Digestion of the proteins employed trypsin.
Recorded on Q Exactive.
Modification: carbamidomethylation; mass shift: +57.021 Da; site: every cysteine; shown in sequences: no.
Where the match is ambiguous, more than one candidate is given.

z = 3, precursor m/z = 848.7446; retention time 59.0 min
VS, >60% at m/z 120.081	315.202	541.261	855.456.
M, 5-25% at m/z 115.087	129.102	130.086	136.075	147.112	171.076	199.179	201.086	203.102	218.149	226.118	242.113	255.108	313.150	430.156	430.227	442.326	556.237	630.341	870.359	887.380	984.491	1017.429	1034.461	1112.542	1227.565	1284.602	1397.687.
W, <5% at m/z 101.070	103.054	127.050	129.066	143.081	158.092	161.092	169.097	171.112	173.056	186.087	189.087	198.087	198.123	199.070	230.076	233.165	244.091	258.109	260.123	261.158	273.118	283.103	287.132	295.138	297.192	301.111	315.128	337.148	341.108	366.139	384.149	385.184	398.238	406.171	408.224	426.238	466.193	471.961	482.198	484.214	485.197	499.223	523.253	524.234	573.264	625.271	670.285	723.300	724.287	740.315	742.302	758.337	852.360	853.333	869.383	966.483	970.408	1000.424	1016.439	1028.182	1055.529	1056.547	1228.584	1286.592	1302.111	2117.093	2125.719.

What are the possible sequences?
{"TSAAGNANAEFIIGN[Deamidated]GAEPQSLDPAK": "confident"}

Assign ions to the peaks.
101.070 Q immonium, 115.087 int. AA-CO, 120.081 F immonium, 129.066 int. AG, 129.102 y(1)-H2O, 130.086 y(1)-NH3, 143.081 int. AA, 147.112 y(1), 158.092 int. NA-CO, 161.092 a(2), 169.097 int. PA, 171.076 b(2)-H2O, 171.112 int. IG, 173.056 int. GN[Deamidated], 186.087 int. NA, 189.087 b(2), 198.123 int. PQ-CO, 201.086 int. AE, 218.149 y(2), 226.118 int. PQ, 230.076 int. GN[Deamidated]G, 233.165 int. FI-CO, 242.113 b(3)-H2O, 244.091 int. N[Deamidated]GA, 258.109 int. GAE, 260.123 b(3), 261.158 int. FI, 287.132 int. SAAG, 297.192 y(3)-H2O, 301.111 int. GN[Deamidated]GA, 313.150 b(4)-H2O, 315.128 int. NAE, 315.202 y(3), 430.227 y(4), 484.214 b(6)-H2O, 485.197 b(6)-NH3, 541.261 int. PQSLD, 556.237 b(7)-NH3, 573.264 b(7), 630.341 y(6), 670.285 b(8)-NH3, 758.337 b(9), 855.456 y(8), 869.383 b(10)-H2O, 870.359 b(10)-NH3, 887.380 b(10), 966.483 y(9)-H2O, 984.491 y(9), 1016.439 b(11)-H2O, 1017.429 b(11)-NH3, 1034.461 b(11), 1055.529 y(10), 1112.542 y(11), 1227.565 y(12), 1284.602 y(13), 1397.687 y(14)

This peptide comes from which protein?
Solute-binding protein family 5 domain-containing protein (HMPREF9195_01266, A0AA87NS15, Treponema medium), residues 30 to 55.